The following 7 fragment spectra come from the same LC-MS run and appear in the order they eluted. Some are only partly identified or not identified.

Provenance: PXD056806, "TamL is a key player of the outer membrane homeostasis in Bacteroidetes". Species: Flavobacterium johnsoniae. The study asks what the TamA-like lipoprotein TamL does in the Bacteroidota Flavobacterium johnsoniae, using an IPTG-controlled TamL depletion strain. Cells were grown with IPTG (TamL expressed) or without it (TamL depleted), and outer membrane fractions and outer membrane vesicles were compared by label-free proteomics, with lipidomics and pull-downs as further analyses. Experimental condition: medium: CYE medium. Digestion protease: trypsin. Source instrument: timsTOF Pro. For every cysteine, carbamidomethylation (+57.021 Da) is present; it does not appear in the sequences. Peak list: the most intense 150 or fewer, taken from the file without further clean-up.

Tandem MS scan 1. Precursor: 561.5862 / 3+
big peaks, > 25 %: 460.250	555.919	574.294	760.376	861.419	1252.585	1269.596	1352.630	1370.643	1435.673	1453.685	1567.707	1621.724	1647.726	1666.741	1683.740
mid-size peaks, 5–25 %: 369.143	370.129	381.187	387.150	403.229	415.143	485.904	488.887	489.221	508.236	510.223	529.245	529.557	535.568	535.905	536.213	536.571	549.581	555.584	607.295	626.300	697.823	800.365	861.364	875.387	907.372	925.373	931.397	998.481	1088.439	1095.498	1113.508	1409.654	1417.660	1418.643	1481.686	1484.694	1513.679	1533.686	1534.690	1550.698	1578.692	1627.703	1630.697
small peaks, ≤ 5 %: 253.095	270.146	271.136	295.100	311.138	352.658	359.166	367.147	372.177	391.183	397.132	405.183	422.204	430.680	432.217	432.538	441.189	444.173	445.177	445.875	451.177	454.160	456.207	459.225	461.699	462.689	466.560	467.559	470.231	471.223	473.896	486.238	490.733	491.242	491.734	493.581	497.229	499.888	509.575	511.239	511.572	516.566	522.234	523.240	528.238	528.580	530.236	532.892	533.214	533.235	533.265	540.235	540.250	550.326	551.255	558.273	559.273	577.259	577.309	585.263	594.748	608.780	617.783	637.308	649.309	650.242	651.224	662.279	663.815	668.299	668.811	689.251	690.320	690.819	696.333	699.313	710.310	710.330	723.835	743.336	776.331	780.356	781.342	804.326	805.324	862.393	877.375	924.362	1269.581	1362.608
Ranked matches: no reliable match

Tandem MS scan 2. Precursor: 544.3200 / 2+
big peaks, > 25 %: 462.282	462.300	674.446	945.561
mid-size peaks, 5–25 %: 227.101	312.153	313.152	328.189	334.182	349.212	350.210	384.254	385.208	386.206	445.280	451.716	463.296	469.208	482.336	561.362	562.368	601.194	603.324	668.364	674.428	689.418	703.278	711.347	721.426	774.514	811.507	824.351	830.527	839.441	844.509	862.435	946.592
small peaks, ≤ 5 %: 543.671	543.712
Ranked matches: unknown

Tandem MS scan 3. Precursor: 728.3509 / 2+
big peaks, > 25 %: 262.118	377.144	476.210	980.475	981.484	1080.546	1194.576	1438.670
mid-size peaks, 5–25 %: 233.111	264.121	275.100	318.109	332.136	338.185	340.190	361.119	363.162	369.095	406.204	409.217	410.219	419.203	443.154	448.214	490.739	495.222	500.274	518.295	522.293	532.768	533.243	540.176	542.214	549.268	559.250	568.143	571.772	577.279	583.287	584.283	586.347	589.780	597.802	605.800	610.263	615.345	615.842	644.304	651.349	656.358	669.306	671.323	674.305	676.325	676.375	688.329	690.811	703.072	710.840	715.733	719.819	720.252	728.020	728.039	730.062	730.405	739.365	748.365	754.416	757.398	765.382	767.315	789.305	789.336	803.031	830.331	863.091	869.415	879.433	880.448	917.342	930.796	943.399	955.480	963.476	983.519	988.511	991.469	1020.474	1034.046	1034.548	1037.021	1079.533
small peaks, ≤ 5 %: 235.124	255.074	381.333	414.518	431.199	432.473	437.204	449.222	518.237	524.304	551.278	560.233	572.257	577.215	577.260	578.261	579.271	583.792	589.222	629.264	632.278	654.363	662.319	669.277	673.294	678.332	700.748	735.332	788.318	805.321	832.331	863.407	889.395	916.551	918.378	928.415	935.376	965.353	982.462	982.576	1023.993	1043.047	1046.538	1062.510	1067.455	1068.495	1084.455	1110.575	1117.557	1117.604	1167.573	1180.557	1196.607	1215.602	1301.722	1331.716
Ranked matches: not identified

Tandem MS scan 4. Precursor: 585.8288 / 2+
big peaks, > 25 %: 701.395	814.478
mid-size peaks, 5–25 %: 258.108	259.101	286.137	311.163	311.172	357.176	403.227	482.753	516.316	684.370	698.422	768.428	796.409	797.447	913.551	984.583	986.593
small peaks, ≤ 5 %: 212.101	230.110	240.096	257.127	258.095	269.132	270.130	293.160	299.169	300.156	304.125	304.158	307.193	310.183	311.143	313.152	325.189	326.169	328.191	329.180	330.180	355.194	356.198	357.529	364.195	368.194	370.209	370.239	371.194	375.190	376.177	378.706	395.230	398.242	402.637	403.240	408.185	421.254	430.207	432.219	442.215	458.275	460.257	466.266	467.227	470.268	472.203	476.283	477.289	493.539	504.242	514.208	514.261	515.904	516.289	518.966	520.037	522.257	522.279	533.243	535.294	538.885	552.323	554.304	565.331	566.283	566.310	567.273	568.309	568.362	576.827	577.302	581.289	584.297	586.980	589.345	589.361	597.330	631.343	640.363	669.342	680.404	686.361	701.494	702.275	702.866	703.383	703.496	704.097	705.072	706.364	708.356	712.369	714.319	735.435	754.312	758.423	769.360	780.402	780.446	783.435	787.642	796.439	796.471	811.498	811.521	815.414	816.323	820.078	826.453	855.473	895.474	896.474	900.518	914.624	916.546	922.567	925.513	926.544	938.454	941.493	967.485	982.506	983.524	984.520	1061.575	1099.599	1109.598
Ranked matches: no reliable match
Part of the spectrum fits: ANAVLNALVER, charge 2, m/z 585.33; its peaks: 257.127 -> b3; 403.227 -> y3; 516.316 -> y4; 701.395 -> y6; 814.478 -> y7; 913.551 -> y8; 984.583 -> y9

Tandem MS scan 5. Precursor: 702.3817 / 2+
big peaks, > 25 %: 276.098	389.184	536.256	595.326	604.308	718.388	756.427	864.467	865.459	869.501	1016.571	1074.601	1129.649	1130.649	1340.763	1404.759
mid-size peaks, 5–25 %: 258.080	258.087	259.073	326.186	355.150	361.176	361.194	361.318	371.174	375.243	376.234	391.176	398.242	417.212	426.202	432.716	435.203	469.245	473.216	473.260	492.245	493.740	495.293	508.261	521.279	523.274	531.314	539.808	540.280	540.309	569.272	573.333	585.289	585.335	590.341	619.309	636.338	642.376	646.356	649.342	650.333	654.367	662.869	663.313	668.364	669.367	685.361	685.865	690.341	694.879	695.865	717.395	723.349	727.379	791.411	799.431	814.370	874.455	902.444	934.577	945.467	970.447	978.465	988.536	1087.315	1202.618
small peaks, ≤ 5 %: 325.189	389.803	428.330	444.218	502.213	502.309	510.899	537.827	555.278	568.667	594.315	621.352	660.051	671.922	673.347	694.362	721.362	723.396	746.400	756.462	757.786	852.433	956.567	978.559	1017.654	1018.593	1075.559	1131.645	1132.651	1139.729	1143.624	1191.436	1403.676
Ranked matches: none found
Part of the spectrum fits: M[Oxidation]QIFLPQELAAK, charge 2, m/z 702.88; its peaks: 389.184 -> b3; 531.314 -> y5; 536.256 -> b4; 649.342 -> b5; 756.427 -> y7; 1016.571 -> y9

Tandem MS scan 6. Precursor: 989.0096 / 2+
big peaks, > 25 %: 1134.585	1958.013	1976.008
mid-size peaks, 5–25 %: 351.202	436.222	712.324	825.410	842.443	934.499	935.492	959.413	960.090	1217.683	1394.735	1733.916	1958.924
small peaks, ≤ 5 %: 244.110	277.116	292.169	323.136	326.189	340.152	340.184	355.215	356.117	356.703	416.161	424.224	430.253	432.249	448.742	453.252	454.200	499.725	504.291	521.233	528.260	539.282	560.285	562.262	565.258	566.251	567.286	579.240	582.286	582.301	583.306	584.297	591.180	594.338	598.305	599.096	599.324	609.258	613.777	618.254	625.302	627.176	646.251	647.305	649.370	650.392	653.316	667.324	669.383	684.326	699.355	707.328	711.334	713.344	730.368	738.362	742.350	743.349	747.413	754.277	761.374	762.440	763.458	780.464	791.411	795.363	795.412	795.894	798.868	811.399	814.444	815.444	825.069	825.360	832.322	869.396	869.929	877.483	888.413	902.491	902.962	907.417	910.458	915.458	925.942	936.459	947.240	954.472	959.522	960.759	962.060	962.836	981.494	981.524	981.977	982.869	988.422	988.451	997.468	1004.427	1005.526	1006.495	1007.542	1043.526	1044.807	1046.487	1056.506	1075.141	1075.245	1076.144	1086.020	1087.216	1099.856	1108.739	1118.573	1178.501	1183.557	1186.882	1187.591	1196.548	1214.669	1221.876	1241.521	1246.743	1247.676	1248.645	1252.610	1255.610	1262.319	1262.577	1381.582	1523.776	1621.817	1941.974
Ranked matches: unknown
Part of the spectrum fits: QNPIEFIEAGDIGAAVGFK, charge 2, m/z 988.51; its peaks: 351.202 -> y3; 582.286 -> b5; 649.370 -> y7; 842.443 -> b7; 877.483 -> y9; 934.499 -> y10; 1134.585 -> y12; 1394.735 -> y14; 1523.776 -> y15; 1733.916 -> y17

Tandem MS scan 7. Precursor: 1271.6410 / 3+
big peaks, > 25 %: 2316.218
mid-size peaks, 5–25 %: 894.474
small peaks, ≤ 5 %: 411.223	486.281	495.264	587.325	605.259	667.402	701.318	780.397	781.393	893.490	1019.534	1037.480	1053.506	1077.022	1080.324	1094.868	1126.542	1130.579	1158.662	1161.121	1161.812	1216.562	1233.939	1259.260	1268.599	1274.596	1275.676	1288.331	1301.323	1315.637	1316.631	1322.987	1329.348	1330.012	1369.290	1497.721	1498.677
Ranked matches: none found